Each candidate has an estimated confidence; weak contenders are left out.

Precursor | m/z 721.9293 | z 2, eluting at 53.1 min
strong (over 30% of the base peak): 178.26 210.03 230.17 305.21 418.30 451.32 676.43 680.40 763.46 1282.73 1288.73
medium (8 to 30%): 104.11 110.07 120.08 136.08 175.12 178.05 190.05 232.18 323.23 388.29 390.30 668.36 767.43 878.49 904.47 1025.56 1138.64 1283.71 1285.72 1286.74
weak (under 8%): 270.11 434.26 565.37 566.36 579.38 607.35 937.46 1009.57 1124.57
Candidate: [TMTpro]-LFDSPQK[TMTpro], probability 99%
PTMs: a TMTpro tag on the N-terminus and a TMTpro tag on K7
Chemical formula: C54[13C]14H109N11[15N]4O18
Theoretical neutral mass: 1441.8426 Da
Explained intensity: 42%
Bonds covered: 6 of 6
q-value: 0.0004
Source protein: DENN domain-containing protein 4C (Dennd4c, A6H8H2)
Observed mass: 1441.844 Da
Peak identities:
* 120.08 = F immonium
* 305.21 = tag ion
* 390.30 = a1
* 418.30 = b1
* 451.32 = y1
* 565.37 = b2
* 579.38 = y2
* 676.43 = y3
* 680.40 = b3
* 763.46 = y4
* 767.43 = b4
* 878.49 = y5
* 1025.56 = y6

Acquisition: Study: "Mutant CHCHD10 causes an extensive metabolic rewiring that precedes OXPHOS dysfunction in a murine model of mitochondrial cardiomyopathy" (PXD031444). Organism(s): Mus musculus. Conditions of this sample: material: heart. Proteolytic enzyme: trypsin. These are HCD spectra acquired on Orbitrap Fusion Lumos.